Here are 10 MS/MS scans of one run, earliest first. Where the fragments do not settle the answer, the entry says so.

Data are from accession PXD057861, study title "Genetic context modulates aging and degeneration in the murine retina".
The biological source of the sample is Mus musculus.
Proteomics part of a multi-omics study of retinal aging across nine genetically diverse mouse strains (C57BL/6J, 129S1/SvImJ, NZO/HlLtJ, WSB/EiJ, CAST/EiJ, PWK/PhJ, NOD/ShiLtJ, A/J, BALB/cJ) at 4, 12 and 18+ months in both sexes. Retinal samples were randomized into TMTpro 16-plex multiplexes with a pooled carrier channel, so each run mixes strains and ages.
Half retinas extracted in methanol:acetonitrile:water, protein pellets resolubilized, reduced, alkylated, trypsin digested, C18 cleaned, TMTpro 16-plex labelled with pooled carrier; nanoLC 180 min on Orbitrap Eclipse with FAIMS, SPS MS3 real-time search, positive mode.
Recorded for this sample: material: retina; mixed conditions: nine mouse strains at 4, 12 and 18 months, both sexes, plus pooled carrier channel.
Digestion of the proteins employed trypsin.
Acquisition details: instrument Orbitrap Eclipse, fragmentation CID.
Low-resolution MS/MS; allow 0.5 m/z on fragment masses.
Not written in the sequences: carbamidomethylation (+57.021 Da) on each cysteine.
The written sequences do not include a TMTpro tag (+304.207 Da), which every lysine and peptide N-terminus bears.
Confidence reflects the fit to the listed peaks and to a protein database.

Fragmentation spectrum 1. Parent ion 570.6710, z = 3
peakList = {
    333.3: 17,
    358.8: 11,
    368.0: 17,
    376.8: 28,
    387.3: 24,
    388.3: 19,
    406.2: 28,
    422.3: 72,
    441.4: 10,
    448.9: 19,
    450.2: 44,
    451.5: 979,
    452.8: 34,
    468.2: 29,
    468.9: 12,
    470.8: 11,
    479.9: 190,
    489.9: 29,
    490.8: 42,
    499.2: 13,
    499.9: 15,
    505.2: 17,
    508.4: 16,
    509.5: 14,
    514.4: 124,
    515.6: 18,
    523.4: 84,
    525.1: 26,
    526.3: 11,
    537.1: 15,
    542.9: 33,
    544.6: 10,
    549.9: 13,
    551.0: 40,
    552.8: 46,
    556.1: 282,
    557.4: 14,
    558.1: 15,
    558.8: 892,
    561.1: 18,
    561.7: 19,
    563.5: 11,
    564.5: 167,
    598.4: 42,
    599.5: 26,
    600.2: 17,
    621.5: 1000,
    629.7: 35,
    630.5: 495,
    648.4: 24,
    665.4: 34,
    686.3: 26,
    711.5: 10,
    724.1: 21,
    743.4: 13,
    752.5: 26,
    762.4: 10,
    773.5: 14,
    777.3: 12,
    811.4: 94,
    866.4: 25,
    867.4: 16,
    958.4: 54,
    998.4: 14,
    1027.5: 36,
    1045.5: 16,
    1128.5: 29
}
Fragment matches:
ion	m/z
y(1) +K	451.5
y(3) +TL	665.4
y(4) +S	752.5
y(4)++	376.8
y(5)++ +F	450.2
b(1) +T	406.2
b(4) +LEY	811.4
b(5) +F	958.4
b(5)++	479.9
b(6)++ +S	523.4
b(8)++ +TL	630.5
b(6)-H2O	1027.5
b(6)-H2O++	514.4
b(7)-H2O	1128.5
b(8)-H2O++	621.5
Peptide call: TLEYFSTLK
Est. probability: 0.99
Bond coverage: 5 of 8; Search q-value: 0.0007; Neutral mass: 1708.991 Da

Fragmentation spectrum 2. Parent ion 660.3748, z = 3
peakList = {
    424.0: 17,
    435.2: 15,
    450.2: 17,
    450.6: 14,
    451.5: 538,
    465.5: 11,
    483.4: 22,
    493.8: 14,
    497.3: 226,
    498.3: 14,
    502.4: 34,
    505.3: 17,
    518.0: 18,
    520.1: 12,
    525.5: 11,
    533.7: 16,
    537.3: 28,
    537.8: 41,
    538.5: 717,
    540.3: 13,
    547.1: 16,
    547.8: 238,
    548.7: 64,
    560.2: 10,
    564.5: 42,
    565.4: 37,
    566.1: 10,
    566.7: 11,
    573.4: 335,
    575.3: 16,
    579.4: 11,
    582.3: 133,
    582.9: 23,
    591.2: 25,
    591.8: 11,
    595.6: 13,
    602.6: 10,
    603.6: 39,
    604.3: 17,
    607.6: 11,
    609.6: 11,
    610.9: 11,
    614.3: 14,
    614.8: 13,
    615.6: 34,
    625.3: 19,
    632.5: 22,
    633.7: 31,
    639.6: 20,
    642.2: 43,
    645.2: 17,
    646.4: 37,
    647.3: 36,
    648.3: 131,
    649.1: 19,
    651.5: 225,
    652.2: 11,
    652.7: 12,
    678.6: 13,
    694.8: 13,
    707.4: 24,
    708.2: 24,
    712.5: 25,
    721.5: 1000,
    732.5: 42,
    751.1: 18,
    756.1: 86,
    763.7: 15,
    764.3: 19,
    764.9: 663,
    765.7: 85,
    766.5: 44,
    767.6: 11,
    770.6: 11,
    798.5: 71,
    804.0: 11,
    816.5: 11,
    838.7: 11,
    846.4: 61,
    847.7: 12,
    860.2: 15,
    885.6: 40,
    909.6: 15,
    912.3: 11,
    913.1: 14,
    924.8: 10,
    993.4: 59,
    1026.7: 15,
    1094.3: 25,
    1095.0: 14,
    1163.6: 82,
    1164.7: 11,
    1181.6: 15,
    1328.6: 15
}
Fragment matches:
ion	m/z
y(1) +K	451.5
y(2) +S	538.5
y(3) +I	651.5
y(4) +F	798.5
y(5) +S	885.6
b(4)	732.5
b(5) +N	846.4
b(6) +F	993.4
b(6)++	497.3
b(7)++ +T	547.8
b(10)++ +SFI	721.5
b(11)++ +S	764.9
b(8)-H2O	1163.6
b(8)-H2O++	582.3
b(10)-H2O++	712.5
b(11)-H2O++	756.1
b(8)-H2O 13C	1164.7
Peptide call: ADIQNFTSFISK
Est. probability: 0.99
Bond coverage: 8 of 11; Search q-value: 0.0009; Neutral mass: 1978.103 Da

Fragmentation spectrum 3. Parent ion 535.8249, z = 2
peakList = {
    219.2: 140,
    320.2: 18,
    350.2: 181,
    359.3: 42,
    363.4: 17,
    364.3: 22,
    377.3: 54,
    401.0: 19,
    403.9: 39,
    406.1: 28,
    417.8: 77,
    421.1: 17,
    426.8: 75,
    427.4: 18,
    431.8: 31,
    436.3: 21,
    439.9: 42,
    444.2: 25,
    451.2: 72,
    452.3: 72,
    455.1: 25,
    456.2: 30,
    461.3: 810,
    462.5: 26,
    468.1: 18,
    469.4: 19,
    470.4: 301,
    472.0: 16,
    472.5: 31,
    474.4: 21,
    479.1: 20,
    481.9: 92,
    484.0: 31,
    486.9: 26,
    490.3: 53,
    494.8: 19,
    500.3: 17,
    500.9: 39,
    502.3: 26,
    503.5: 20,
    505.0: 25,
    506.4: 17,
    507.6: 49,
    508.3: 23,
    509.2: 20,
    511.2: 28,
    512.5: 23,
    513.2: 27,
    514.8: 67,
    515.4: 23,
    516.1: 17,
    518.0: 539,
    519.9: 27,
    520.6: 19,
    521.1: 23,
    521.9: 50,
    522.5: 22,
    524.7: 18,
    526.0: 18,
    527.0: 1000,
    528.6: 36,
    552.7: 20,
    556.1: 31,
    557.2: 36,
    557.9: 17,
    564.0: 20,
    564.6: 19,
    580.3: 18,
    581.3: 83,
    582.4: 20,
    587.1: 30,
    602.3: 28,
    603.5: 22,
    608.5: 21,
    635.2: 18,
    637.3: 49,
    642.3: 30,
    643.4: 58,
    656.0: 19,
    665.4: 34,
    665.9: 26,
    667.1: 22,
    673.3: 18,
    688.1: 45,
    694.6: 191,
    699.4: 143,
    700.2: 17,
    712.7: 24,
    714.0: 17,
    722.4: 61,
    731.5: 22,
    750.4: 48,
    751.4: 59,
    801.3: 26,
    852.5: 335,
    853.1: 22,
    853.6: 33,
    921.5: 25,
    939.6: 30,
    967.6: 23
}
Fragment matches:
ion	m/z
y(2) +SL	219.2
y(4) +GT	377.3
y(5) +L	490.3
b(2) +YL	581.3
b(3) +L	694.6
b(4) +G	751.4
b(5) +T	852.5
b(6) +S	939.6
y(4)-H2O	359.3
b(6)-H2O	921.5
precursor-H2O++	527.0
b(2) 13C	582.4
Peptide call: YLLGTSL
Est. probability: 0.99
Bond coverage: 5 of 6; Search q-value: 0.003; Neutral mass: 1069.635 Da

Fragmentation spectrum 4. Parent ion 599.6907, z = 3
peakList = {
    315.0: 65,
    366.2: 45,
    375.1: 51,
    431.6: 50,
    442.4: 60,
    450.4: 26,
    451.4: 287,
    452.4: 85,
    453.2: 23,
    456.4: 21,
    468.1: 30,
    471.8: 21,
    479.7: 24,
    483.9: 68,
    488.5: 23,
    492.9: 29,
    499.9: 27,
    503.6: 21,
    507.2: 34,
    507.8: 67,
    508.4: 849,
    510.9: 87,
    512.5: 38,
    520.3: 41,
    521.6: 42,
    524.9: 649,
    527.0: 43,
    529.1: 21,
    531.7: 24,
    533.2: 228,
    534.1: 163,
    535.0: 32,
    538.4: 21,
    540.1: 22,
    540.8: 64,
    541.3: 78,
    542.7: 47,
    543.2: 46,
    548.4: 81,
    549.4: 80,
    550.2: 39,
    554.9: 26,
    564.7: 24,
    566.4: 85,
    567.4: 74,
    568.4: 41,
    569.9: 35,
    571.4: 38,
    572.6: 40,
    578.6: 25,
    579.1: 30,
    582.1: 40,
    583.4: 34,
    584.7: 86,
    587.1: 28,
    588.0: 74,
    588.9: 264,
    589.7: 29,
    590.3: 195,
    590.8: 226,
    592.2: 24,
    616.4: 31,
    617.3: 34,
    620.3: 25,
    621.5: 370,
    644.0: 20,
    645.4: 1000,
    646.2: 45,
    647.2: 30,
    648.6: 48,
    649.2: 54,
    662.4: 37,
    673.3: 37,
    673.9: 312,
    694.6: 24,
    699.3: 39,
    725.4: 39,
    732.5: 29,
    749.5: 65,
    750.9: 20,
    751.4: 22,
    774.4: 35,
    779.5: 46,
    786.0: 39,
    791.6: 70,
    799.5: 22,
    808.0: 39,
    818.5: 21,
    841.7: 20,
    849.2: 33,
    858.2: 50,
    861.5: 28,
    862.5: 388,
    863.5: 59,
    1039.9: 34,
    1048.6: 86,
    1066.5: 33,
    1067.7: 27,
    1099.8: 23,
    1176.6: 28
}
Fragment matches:
ion	m/z
y(1) +K	451.4
y(2) +G	508.4
y(3) +I	621.5
b(5)	862.5
b(6) +W	1048.6
b(6)++	524.9
b(7)++ +Q	588.9
b(8)++ +I	645.4
b(9)++ or y(9)++	673.9
b(5) 13C	863.5
Peptide call: FPLEAWQIGK
Est. probability: 0.99
Bond coverage: 5 of 9; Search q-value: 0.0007; Neutral mass: 1796.050 Da

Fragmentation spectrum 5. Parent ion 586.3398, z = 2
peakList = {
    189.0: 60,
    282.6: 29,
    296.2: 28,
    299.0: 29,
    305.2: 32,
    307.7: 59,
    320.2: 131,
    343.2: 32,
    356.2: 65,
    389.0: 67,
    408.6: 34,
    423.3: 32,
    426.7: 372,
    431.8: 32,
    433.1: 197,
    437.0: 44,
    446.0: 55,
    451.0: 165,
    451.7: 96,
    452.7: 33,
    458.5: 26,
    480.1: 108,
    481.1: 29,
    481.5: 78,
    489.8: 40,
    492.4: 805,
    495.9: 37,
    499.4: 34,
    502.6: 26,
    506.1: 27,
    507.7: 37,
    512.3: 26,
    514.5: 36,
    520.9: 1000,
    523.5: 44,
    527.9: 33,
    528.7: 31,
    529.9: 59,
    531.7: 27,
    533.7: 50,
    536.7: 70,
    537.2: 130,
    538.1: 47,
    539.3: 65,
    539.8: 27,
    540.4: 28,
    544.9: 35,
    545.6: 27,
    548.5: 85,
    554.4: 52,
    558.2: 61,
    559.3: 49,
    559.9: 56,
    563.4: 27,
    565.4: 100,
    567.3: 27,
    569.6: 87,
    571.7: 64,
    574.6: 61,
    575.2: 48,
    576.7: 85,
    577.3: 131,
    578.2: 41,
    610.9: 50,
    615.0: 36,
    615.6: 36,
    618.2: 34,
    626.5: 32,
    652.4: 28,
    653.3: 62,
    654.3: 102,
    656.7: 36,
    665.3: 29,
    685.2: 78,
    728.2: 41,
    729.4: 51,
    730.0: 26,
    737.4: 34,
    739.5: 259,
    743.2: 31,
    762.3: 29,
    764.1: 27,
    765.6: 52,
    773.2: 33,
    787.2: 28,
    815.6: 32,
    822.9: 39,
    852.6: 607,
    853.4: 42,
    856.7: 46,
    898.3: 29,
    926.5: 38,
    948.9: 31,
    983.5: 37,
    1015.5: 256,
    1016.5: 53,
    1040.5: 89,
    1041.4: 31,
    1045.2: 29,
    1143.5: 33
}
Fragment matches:
ion	m/z
y(2) +GI	189.0
y(3) +M	320.2
y(4) +L	433.1
b(2) +YA	539.3
b(3) +S	626.5
b(4) +I	739.5
b(5) +L	852.6
b(6) +M	983.5
b(7) +G	1040.5
precursor-H2O++	577.3
b(7) 13C	1041.4
Peptide call: YASILMGI
Est. probability: 0.98
Bond coverage: 6 of 7; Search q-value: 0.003; Neutral mass: 1170.665 Da

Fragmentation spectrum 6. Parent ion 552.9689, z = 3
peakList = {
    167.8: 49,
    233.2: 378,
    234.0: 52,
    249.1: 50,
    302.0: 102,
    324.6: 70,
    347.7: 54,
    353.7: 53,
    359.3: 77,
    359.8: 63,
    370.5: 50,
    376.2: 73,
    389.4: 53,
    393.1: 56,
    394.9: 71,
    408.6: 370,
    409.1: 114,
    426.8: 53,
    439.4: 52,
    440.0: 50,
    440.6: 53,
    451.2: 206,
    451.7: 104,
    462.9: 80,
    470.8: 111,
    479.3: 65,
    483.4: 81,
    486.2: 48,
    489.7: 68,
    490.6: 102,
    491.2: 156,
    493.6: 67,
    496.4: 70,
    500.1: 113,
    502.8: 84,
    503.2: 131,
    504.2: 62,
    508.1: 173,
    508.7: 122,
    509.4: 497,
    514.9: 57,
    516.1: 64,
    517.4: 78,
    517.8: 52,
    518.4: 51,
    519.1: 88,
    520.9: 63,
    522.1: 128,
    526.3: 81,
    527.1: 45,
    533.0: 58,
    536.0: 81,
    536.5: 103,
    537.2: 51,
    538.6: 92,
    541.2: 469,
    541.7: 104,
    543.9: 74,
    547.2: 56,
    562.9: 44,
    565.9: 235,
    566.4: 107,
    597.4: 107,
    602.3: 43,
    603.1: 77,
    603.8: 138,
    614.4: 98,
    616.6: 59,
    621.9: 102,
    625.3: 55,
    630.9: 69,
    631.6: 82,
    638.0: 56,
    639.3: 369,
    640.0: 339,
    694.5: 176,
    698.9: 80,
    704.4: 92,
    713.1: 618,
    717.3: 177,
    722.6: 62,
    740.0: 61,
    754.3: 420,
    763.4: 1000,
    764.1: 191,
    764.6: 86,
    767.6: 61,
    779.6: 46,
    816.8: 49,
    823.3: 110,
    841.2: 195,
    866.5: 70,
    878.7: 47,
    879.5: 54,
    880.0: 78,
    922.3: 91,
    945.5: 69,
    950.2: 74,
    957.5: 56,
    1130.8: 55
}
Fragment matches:
ion	m/z
y(2) +TL	233.2
y(7)	841.2
b(1) +A	376.2
b(4) +NIN	717.3
b(6) +VE	945.5
b(8)++ +NA	565.9
b(9)++ +F	639.3
b(10)++ +F	713.1
b(11)++ +T	763.4
b(11)-H2O++	754.3
Peptide call: ANINVENAFFTL
Est. probability: 0.90
Bond coverage: 8 of 11; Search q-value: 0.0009; Neutral mass: 1655.885 Da

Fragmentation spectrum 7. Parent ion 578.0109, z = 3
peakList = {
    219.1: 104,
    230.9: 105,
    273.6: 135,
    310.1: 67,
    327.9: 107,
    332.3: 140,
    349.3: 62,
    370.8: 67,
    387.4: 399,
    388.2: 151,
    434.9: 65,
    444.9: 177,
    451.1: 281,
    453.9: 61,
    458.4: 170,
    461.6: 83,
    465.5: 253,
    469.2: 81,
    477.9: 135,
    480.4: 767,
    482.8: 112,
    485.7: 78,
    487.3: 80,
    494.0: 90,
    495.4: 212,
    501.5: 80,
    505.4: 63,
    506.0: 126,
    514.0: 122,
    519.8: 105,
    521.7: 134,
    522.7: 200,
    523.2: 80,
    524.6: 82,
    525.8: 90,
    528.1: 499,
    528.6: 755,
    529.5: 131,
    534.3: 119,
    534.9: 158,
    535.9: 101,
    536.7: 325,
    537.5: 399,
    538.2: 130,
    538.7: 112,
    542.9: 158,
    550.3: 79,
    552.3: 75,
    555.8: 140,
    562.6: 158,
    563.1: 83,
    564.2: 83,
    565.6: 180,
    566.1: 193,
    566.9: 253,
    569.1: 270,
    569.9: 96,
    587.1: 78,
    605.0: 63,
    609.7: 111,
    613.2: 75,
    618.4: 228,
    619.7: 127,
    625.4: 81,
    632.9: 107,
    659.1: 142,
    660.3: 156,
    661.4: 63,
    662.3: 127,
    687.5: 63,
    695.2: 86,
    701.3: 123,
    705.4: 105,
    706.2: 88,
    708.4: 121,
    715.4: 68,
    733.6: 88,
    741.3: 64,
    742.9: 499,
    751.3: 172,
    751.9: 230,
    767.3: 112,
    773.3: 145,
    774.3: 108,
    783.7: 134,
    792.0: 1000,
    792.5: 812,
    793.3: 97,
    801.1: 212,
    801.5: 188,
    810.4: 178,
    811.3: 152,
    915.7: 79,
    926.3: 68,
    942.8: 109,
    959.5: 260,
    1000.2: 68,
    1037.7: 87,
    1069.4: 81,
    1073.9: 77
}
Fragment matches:
ion	m/z
y(3) +TVL	332.3
b(6)++	480.4
b(7)++ +L	536.7
b(11)++	751.3
b(12)++ +V	801.1
b(12)-H2O++	792.0
b(4)++ or y(7)++	387.4
y(6) or b(3)	660.3
y(7) or b(4)	773.3
y(9) or b(6)	959.5
Peptide call: LQNLDALTNLTVL
Est. probability: 0.45
Could also be: other (0.55)
Neutral mass: 1731.011 Da

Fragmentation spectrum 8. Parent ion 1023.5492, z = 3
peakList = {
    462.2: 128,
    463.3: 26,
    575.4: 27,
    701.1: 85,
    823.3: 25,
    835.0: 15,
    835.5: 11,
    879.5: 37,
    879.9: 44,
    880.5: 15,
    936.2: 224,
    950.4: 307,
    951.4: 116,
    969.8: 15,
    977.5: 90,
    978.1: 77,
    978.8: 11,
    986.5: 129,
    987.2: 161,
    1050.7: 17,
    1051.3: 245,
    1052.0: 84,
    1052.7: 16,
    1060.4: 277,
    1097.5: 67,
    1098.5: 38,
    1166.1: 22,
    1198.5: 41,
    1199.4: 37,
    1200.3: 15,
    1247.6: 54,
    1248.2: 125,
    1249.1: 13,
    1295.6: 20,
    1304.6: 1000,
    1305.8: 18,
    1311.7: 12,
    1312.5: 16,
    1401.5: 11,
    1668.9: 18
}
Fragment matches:
ion	m/z
y(4)	462.2
y(5) +L	575.4
y(8) +PDY	950.4
y(9) +F	1097.5
y(10) +T	1198.5
y(11) +L	1311.7
y(14) +PFL	1668.9
b(7)++	701.1
b(9)++ +PF	823.3
b(10)++ +L	879.9
b(11)++ +L	936.2
b(12)++ +T	986.5
b(13)++ +F	1060.4
b(15)++ +PD	1166.1
b(16)++ +Y	1247.6
b(17)++ +L	1304.6
b(12)-H2O++	977.5
b(13)-H2O++	1051.3
y(4) 13C	463.3
y(8) 13C	951.4
y(9) 13C	1098.5
y(10) 13C	1199.4
Peptide call: KLGDNTYPFLLTFPDYLPCSV
Est. probability: 0.90
Bond coverage: 9 of 20; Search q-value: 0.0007; Neutral mass: 3067.626 Da

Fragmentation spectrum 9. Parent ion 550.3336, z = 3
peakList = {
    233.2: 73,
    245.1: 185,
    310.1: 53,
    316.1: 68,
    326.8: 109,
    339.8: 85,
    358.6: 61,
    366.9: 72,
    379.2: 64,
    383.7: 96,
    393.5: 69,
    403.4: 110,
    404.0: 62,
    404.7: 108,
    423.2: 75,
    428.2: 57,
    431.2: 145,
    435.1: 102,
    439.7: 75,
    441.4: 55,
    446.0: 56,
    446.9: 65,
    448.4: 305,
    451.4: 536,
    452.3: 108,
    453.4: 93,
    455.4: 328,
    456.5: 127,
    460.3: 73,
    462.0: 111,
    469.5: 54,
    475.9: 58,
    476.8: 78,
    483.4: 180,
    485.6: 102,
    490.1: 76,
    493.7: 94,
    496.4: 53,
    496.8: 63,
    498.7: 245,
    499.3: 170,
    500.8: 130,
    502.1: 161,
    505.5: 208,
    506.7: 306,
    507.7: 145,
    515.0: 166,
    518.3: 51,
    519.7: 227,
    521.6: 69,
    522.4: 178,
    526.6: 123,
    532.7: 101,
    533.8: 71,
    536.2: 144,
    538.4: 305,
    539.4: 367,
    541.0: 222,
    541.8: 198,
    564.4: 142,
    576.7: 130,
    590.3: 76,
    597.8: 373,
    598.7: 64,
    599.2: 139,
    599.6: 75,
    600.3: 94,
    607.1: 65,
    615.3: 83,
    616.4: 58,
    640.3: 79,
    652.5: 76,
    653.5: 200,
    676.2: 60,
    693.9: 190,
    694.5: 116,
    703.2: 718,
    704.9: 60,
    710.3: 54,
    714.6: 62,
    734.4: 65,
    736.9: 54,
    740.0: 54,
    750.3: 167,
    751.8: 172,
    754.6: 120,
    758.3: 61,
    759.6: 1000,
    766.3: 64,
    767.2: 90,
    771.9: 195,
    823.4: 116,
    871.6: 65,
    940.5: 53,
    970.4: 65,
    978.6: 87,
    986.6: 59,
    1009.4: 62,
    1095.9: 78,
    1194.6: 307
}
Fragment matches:
ion	m/z
y(2) +LL	245.1
y(4) +PI	455.4
y(6) +VV	653.5
y(7) +T	754.6
b(2) +AY	539.4
b(3) +L	652.5
b(5)++ +DQ	448.4
b(6)++ +T	498.7
b(8) +VV	1194.6
b(8)++	597.8
b(10)++ +PI	703.2
b(11)++ +L	759.6
b(6)-H2O	978.6
b(10)-H2O++	693.9
y(4) 13C	456.5
Peptide call: AYLDQTVVPILL
Est. probability: 0.90
Bond coverage: 7 of 11; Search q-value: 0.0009; Neutral mass: 1647.979 Da

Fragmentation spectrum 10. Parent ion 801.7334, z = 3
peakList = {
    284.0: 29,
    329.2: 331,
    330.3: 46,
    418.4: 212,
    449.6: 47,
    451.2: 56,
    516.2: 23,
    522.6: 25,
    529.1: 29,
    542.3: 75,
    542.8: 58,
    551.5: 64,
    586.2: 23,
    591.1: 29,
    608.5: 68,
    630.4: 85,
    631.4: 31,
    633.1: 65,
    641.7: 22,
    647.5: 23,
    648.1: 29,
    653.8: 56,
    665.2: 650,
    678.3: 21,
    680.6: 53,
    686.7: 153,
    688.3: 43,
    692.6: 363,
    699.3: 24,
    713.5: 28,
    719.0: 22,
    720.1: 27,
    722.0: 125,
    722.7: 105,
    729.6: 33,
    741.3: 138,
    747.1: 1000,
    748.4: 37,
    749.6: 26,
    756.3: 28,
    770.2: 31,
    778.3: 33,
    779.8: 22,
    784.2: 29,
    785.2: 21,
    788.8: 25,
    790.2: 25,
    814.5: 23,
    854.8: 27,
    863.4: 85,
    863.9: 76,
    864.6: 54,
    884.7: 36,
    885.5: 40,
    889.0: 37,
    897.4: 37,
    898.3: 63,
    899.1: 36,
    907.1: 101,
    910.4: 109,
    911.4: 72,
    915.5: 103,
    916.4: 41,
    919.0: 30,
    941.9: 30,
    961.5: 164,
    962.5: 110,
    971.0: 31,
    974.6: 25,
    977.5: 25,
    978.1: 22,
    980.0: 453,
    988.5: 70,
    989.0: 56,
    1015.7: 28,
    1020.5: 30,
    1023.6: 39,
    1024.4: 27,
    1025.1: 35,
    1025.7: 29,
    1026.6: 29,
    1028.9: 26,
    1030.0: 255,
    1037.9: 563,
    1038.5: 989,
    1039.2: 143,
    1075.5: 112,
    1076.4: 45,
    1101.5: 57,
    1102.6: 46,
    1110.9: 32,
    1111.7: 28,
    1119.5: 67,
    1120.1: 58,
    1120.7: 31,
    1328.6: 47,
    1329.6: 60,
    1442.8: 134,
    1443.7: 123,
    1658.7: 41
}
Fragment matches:
ion	m/z
y(2) +YF	329.2
y(5) +SYV	678.3
y(8) +PDA	961.5
y(9) +N	1075.5
b(1) +I	418.4
b(3) +PD	630.4
b(5) +PS	814.5
b(6) +T	915.5
b(7) +W	1101.5
b(9)++ +NL	665.2
b(10) +N	1442.8
b(10)++	722.0
b(13)++ +PDA	863.4
b(14)++ +S	907.1
b(15)++ +Y	988.5
b(16)++ +V	1038.5
b(15)-H2O++	980.0
b(3) 13C	631.4
b(6) 13C	916.4
y(8) 13C	962.5
y(9) 13C	1076.4
b(7) 13C	1102.6
b(10) 13C	1443.7
Peptide call: IPDPSTWNLNPDASYVYF
Est. probability: 0.90
Bond coverage: 11 of 17; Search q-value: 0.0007; Neutral mass: 2402.178 Da